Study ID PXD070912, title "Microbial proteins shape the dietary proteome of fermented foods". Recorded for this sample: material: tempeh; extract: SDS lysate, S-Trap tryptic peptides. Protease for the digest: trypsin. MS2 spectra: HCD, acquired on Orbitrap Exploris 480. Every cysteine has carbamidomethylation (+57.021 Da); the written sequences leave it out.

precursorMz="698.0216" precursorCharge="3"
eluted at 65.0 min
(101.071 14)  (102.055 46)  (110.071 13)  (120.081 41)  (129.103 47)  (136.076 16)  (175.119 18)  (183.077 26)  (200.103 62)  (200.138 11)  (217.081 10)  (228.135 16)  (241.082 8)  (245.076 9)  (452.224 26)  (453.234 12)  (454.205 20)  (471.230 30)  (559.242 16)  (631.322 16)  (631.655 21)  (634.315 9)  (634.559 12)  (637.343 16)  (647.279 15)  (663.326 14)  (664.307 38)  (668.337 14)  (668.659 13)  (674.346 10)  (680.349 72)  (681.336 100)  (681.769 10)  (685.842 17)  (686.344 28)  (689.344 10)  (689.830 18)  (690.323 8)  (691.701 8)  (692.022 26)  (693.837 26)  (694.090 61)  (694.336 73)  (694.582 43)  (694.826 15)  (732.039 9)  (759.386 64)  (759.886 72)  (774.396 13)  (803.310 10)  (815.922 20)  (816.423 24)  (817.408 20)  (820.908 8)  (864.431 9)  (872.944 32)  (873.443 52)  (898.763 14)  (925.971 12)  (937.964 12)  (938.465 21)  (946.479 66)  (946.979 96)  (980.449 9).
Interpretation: AQFNIFSKRPTFSN(+0.98)GYGR at M+1
Chance of being right: 80%
Alternatives: n/a
Ions assigned: 101.071: Q immonium | 120.081: F immonium | 136.076: Y immonium | 175.119: y1+ | 183.077: b2-NH3+ | 200.103: b2+ | 452.224: y4+ | 631.322: y16+++ | 631.655: y16+++ M+1 | 637.343: b11-NH3++ | 685.842: y12++ | 686.344: y12++ M+1 | 759.386: y13++ | 759.886: y13++ M+1 | 815.922: y14++ | 816.423: y14++ M+1 | 864.431: y15-NH3++ | 872.944: y15++ | 873.443: y15++ M+1 | 937.964: y16-NH3++ | 938.465: y16-NH3++ M+1 | 946.479: y16++ | 946.979: y16++ M+1